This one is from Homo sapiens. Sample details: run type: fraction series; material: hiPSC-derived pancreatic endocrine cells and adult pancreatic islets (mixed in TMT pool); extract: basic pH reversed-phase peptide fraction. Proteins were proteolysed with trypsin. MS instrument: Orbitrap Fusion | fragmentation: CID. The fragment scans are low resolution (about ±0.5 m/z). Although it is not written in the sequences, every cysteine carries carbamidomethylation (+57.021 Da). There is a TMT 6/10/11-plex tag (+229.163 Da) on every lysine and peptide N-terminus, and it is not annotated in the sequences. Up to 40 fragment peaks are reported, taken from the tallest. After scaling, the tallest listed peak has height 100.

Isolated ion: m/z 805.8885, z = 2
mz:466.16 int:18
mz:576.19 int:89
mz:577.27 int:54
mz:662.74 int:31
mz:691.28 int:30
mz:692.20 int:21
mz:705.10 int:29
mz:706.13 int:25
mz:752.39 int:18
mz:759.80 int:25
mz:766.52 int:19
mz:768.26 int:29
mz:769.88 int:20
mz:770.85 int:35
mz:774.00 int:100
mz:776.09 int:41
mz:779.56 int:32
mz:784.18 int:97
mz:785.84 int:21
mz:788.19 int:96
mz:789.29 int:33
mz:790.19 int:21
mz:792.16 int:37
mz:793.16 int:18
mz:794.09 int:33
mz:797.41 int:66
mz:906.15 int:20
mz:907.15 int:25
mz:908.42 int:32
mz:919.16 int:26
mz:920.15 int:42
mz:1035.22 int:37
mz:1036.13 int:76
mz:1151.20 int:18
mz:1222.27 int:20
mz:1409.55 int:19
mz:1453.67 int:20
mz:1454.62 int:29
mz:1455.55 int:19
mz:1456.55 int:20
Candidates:
- CADELTPEQYR 0.98
Modified residues: only the fixed ones; Molecular formula: C65[13C]4H108N17[15N]O24S; Theoretical neutral mass: 1609.7609 Da; Backbone bonds with an ion: 4 of 10; Organism: Homo sapiens; Order not shown by the fragments: C1-D3, L5-T6, P7-E8, Q9-R11
Peak labels: 466.16 -> y3+ | 576.19 -> b3+ | 705.10 -> b4+ | 906.15 -> y7+ | 919.16 -> b6+ | 1035.22 -> y8+